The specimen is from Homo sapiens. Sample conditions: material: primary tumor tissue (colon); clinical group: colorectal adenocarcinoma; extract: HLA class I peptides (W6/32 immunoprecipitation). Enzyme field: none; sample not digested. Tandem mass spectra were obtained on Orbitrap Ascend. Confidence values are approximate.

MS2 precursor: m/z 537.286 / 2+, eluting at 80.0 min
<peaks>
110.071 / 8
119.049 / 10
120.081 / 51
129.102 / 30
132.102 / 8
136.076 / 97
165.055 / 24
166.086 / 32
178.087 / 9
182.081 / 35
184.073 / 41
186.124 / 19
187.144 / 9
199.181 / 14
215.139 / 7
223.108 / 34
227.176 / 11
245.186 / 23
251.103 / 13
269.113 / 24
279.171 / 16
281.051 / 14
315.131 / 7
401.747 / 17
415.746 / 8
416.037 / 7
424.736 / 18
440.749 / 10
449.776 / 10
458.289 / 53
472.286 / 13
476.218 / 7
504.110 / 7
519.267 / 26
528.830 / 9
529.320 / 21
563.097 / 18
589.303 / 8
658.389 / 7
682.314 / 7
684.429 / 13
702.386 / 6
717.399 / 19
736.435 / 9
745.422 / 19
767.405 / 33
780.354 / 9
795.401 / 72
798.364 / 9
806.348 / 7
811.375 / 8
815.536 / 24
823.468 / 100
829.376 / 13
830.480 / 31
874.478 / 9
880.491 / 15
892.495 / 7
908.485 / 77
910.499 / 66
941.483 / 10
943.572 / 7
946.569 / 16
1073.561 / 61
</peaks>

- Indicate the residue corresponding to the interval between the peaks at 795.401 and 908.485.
  Spacing 113.084 -> leucine or isoleucine (L/I), residue mass 113.084.

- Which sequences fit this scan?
  YSSSRTLLF, 0.99

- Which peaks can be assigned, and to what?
  120.081	immonium F
136.076	immonium Y
166.086	y1
187.144	internal TL-CO
199.181	internal LL-CO
215.139	internal TL
223.108	a2
227.176	internal LL
251.103	b2
279.171	y2
682.314	b6
736.435	y6
767.405	a7
795.401	b7
823.468	y7
880.491	a8
892.495	y8-H2O
908.485	b8
910.499	y8
1073.561	precursor

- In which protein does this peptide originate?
  Dolichyl pyrophosphate Glc1Man9GlcNAc2 alpha-1,3-glucosyltransferase (ALG8, Q9BVK2), residues 97 to 105.

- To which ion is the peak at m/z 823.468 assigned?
  Peak at m/z 823.468, assigned y7: the last 7 residues (SSRTLLF), charge 1+.